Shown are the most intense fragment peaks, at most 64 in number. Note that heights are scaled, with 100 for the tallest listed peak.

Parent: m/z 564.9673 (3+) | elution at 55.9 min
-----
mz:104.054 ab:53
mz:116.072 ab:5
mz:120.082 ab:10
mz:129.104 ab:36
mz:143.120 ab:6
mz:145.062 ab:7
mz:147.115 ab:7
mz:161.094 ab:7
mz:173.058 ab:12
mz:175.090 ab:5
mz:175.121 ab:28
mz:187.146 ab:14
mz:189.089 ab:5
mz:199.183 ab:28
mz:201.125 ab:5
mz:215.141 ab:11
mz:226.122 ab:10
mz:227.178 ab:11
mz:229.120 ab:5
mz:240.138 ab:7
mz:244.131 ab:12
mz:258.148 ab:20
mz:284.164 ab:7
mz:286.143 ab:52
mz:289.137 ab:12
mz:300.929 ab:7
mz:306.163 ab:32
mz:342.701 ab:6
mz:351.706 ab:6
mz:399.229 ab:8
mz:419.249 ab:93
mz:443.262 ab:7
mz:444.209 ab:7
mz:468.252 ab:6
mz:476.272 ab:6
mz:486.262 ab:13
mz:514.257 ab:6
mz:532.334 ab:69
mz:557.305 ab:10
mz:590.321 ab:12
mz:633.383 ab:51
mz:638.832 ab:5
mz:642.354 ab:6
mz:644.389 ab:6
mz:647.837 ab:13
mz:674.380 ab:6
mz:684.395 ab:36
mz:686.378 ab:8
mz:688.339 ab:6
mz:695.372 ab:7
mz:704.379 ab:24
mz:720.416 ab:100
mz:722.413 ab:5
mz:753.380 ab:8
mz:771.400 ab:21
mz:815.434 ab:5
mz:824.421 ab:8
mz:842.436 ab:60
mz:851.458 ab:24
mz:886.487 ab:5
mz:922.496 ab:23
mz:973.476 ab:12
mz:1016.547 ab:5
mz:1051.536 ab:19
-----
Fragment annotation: 104.054: imm(M), 145.062: a2, 161.094: internal ST-28, 173.058: b2, 175.121: y1, 187.146: internal TL-28, 189.089: internal ST, 199.183: internal LL-28, 201.125: internal LD-28, 215.141: internal TL, 227.178: internal LL, 229.120: internal LD, 244.131: internal DK, 258.148: a3, 286.143: b3, 289.137: y2-17, 306.163: y2, 351.706: y6-18^2+, 399.229: b4, 419.249: y3, 486.262: a5, 514.257: b5, 532.334: y4, 590.321: y10^2+, 633.383: y5, 638.832: y11-18^2+, 642.354: b6, 647.837: y11^2+, 695.372: y12-18^2+, 704.379: y12^2+, 720.416: y6, 753.380: b7-18, 771.400: b7, 824.421: b8-18, 842.436: b8, 851.458: y7, 922.496: y8, 973.476: b9, 1051.536: y9
Putative peptide: DGLLDKEAMSTLIMR
Confidence: secure
Modified residues: none; Formula: C71H125N19O24S2; Error: +12.7 ppm; Bond coverage: 13 of 14; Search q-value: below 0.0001; Protein match: Copper homeostasis protein cutC homolog (KII88_01200, A0AB35FX18); Observed mass: 1691.880 Da

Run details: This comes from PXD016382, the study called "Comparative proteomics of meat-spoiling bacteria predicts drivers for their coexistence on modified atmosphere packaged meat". Protein cleavage by trypsin. Recorded with HCD fragmentation (instrument: Q Exactive HF-X).